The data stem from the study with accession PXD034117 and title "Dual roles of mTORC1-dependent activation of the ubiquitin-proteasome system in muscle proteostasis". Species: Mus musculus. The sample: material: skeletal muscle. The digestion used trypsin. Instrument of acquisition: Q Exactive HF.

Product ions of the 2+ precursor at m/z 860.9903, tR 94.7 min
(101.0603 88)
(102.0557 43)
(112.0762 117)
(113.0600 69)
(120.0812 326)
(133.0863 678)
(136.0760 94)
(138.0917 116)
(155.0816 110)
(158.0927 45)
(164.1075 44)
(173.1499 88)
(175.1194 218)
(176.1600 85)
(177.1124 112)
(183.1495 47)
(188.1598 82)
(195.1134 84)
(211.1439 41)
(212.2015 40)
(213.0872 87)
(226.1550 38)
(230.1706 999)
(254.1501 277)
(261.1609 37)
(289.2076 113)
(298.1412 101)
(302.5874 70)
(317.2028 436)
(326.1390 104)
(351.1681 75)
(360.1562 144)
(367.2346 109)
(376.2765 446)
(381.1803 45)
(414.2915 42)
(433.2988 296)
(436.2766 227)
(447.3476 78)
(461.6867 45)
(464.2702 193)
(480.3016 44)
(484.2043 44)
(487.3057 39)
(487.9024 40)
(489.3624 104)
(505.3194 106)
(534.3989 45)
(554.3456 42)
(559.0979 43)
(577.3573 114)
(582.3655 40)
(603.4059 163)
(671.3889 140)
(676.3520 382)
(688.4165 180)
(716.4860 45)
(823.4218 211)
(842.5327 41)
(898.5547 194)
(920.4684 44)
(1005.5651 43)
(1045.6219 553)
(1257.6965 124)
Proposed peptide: [+229.1629]-SFPDFPIPGVLFR, 99%
Molecular formula: C82[13C]4H126N17[15N]O19; Precursor error: +6.3 ppm; Explained intensity: 53%; Source protein: Adenine phosphoribosyltransferase (Aprt, P08030); Species: Mus musculus; Observed mass: 1719.966 Da
Matched peaks:
- 175.1194: y_1
- 688.4165: y_6
- 898.5547: y_8
- 1045.6219: y_9
- 1257.6965: y_11
- 317.2028: b_1
- 464.2702: b_2
- 676.3520: b_4
- 823.4218: b_5
- 920.4684: b_6
- 158.0927: y_1-NH3
- 671.3889: y_6-NH3
- 289.2076: a_1
- 436.2766: a_2
- 254.1501: int(PGV)
- 360.1562: int(FPD)
- 367.2346: int(IPGV)
- 120.0812: imm F
- 230.1706: intact tag